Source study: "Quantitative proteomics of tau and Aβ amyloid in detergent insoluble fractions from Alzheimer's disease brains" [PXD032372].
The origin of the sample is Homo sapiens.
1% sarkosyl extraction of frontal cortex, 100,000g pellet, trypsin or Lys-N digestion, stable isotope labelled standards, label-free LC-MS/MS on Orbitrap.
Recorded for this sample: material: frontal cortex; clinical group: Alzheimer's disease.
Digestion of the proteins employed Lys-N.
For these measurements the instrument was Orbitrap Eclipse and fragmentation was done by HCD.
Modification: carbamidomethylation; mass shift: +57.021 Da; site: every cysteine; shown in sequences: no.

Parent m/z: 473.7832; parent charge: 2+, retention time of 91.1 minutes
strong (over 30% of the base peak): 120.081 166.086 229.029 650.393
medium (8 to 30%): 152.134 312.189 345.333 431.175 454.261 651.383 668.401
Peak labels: 166.09 (y1 +F), 454.26 (b4), 668.40 (b6 +LT), 650.39 (b6-H2O), 651.38 (b6-NH3), 312.19 (int. PLT), 120.08 (immonium F)
Call: KDLPLTLF
Estimated confidence: high, 90%
Could also be: n/a
PTMs: none; Chemical formula: C46H75N9O12; Calculated monoisotopic mass: 945.5535 Da; Precursor error: -1.8 ppm; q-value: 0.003; Measured neutral mass: 945.552 Da